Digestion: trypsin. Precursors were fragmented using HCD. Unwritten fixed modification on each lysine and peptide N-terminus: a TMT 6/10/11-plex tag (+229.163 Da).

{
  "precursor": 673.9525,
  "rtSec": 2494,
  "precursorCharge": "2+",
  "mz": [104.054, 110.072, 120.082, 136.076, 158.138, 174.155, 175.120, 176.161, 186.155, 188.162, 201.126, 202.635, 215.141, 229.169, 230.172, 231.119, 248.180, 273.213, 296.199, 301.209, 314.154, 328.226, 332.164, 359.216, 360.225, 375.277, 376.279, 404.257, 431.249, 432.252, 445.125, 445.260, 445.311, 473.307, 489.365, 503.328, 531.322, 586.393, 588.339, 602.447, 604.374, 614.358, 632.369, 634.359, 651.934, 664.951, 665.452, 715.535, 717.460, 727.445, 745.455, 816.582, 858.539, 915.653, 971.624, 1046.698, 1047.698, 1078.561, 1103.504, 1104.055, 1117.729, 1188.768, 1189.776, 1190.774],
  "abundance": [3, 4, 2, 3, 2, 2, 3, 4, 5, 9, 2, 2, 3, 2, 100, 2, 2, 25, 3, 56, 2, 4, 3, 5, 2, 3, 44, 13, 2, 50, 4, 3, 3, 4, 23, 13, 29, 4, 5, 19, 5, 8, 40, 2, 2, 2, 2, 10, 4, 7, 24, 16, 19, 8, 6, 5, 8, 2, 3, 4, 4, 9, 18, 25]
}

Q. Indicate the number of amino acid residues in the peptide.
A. Length: 8 residues.

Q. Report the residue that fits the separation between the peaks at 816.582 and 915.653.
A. A residue mass of 99.068, that of valine (V), matches the observed gap of 99.071.

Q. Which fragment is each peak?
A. 104.054 -> imm M | 201.126 -> int. VT | 215.141 -> int. TL | 230.172 -> whole tag | 231.119 -> int. MV | 273.213 -> a1 | 301.209 -> b1 | 314.154 -> int. MVT-18 | 328.226 -> int. TLL | 332.164 -> int. MVT | 376.279 -> y1 | 404.257 -> a2 | 432.252 -> b2 | 489.365 -> y2 | 503.328 -> a3 | 531.322 -> b3 | 602.447 -> y3 | 604.374 -> a4 | 614.358 -> b4-18 | 632.369 -> b4 | 664.951 -> p-18^2 | 665.452 -> p-18^2 M+1 | 715.535 -> y4 | 717.460 -> a5 | 727.445 -> b5-18 | 745.455 -> b5 | 816.582 -> y5 | 858.539 -> b6 | 915.653 -> y6 | 971.624 -> b7 | 1046.698 -> y7

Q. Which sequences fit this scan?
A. AMVTLLLK
Reliability: 99%